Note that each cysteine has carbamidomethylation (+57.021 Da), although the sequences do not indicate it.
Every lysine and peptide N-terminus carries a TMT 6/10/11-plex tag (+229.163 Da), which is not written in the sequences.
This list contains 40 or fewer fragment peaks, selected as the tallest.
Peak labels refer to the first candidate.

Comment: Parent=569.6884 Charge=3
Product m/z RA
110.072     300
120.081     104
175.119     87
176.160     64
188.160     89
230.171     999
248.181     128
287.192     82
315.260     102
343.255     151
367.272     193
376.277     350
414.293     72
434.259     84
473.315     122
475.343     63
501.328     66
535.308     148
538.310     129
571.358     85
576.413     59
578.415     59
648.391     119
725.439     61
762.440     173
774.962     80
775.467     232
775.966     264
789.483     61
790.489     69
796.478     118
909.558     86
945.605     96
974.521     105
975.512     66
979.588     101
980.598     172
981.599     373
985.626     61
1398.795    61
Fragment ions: 376.277 -> y1, 367.272 -> y2^2, 945.605 -> y4, 473.315 -> y4^2, 287.192 -> b1, 434.259 -> b2, 535.308 -> b3, 648.391 -> b4, 762.440 -> b5, 974.521 -> b7, 120.081 -> imm(F), 230.171 -> intact tag
Peptide: GFTLNPDKK (prob. 99%)
Mods: only the fixed ones | Elemental formula: C70[13C]12H134N15[15N]3O20 | Error: +5.8 ppm | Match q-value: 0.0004 | Source protein: Matrilin-2 (MATN2, O00339) | Neutral mass: 1706.043 Da | Residues whose order the peaks leave open: P6-D7

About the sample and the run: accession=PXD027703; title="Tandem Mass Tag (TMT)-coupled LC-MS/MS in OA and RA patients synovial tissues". Material from Homo sapiens was analysed. Recorded for this sample: run type: fraction series; material: synovial tissue; mixed groups: rheumatoid arthritis pools and osteoarthritis pools; extract: high pH reversed-phase peptide fraction. Proteolytic enzyme: trypsin. MS instrument: Q Exactive | fragmentation: HCD.